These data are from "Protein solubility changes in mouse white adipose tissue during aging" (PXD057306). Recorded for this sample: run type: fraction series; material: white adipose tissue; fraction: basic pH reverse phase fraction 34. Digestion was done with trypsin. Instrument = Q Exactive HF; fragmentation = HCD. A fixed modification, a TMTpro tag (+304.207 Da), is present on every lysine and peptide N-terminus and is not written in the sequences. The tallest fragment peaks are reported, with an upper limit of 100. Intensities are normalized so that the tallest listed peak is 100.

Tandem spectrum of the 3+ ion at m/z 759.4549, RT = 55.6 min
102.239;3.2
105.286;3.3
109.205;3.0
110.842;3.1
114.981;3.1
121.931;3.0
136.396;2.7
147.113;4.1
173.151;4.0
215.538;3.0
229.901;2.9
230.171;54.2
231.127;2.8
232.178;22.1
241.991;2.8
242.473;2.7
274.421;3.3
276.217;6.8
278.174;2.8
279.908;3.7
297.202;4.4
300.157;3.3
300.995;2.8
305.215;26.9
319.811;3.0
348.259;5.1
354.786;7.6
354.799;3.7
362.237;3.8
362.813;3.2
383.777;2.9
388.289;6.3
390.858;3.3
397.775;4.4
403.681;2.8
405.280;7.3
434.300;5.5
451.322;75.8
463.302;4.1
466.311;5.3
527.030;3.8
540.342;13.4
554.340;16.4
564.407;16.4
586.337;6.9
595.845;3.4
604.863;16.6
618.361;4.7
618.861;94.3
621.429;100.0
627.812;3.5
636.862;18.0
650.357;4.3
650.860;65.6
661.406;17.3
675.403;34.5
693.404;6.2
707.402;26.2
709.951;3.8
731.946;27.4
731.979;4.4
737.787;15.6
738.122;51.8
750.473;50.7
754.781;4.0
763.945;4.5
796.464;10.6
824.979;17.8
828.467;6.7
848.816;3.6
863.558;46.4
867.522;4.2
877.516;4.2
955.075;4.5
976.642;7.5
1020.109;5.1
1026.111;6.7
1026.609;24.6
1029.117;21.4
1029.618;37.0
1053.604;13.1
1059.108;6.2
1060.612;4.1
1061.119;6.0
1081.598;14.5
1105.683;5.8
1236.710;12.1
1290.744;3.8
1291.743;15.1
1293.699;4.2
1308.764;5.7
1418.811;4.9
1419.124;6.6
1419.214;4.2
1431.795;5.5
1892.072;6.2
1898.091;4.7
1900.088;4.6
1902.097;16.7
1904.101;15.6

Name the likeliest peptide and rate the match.
GKTM[Oxidation]EEILEGLK
P(correct): 99%

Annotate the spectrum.
ion	m/z
internal-LEG	300.157
whole tag	305.215
b(1)	362.237
b(2)++	397.775
y(1)-NH3	434.300
y(1)	451.322
y(2)	564.407
b(5)++	586.337
y(3)	621.429
b(6)++	650.860
b(7)++	707.402
p-CH4SO+++	738.122
y(4)	750.473
b(8)++	763.945
b(9)++	828.467
y(5)	863.558
y(6)	976.642
y(7)	1105.683
b(6)-CH4SO	1236.710
y(10)-CH4SO	1418.811
y(11)-NH3	1898.091

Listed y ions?
y1, y2, y3, y4, y5, y6 and y7.

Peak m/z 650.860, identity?
Peak m/z 650.860 -> b(6)++: the first 6 residues (GKTMEE), charge 2+.

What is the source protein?
Serine protease inhibitor A3K (Serpina3k, P07759), residues 92 to 103.